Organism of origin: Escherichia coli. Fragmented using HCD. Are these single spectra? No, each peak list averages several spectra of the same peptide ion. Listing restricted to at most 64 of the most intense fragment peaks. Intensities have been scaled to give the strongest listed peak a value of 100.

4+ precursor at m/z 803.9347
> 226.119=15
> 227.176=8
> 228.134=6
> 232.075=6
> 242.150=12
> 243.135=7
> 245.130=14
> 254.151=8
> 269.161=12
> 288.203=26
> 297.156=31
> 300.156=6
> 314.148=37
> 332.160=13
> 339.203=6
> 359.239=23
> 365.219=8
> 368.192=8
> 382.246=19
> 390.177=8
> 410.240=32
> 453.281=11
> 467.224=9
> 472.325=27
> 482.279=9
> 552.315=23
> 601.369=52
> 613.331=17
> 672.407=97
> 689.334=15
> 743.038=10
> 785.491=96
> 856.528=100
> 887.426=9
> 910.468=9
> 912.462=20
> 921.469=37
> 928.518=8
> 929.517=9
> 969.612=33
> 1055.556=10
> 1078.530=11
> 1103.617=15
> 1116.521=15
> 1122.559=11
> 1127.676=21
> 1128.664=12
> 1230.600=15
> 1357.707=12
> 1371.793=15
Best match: AGPALAAGC(+57.02)TM(+15.99)VLKPASQTPFSALALAELAIR
Confidence in the match: near certain, 99%
Not ruled out: none
Protein match: Succinate-semialdehyde dehydrogenase [NADP(+)] GabD (gabD, P25526); Residues whose order the peaks leave open: A1-P3, G8-V12, L13-K14, P15-T19, P20-F21, S22-A23, I31-R32
Annotated peaks:
> 226.119=15 "b3"
> 227.176=8 "unknown"
> 228.134=6 "unknown"
> 232.075=6 "unknown"
> 242.150=12 "unknown"
> 243.135=7 "int. EL"
> 245.130=14 "int. PF"
> 254.151=8 "unknown"
> 269.161=12 "a4"
> 288.203=26 "y2"
> 297.156=31 "b4"
> 300.156=6 "unknown"
> 314.148=37 "int. PFS-H2O"
> 332.160=13 "int. PFS"
> 339.203=6 "int. GPAL"
> 359.239=23 "y3"
> 365.219=8 "unknown"
> 368.192=8 "unknown"
> 382.246=19 "a5"
> 390.177=8 "unknown"
> 410.240=32 "b5"
> 453.281=11 "unknown"
> 467.224=9 "unknown"
> 472.325=27 "y4"
> 482.279=9 "unknown"
> 552.315=23 "b7"
> 601.369=52 "y5"
> 613.331=17 "unknown"
> 672.407=97 "y6"
> 689.334=15 "unknown"
> 743.038=10 "unknown"
> 785.491=96 "y7"
> 856.528=100 "y8"
> 887.426=9 "unknown"
> 910.468=9 "unknown"
> 912.462=20 "b19-H2O(2+)"
> 921.469=37 "b19(2+)"
> 928.518=8 "y18(2+)"
> 929.517=9 "unknown"
> 969.612=33 "y9"
> 1055.556=10 "unknown"
> 1078.530=11 "b22-NH3(2+)"
> 1103.617=15 "unknown"
> 1116.521=15 "b12"
> 1122.559=11 "b23(2+)"
> 1127.676=21 "y11"
> 1128.664=12 "y11 M+1"
> 1230.600=15 "unknown"
> 1357.707=12 "b14"
> 1371.793=15 "y13"